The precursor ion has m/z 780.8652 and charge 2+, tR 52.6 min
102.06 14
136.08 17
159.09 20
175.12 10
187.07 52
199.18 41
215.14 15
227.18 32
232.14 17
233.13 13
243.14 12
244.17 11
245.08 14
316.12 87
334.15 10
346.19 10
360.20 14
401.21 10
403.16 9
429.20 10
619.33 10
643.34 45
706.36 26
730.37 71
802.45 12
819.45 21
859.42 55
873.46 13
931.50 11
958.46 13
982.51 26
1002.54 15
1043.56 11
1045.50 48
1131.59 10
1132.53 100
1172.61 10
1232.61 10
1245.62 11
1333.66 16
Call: ADEISWESPWGAGR [0.99]
Mods: none | Formula: C69H97N19O23 | Calculated mass: 1559.7005 Da | Error: +9.8 ppm | From protein: Cysteine--tRNA ligase (cysS, A0AAW9JV84) | Protein's organism: Carnobacterium maltaromaticum | Order not fixed by the main ion series: A1-D2, P9-W10, G11-A12
Fragment ions: 102.06 imm(E) | 159.09 imm(W) | 175.12 y1 | 187.07 b2 | 215.14 int EI-CO | 232.14 y2 | 243.14 int EI | 245.08 int DE | 316.12 b3 | 360.20 y4 | 401.21 a4 | 429.20 b4 | 643.34 y6 | 730.37 y7 | 859.42 y8 | 1045.50 y9 | 1132.53 y10 | 1245.62 y11

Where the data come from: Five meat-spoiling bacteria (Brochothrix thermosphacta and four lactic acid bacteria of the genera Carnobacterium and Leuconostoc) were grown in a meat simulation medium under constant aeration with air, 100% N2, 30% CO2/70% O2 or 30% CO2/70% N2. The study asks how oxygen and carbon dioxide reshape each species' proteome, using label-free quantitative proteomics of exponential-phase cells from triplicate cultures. Experimental condition: material: bacterial cells; medium: meat simulation medium; time: exponential growth phase. Enzyme: trypsin. The fragmentation method was HCD, and the measurements were made on Q Exactive HF-X.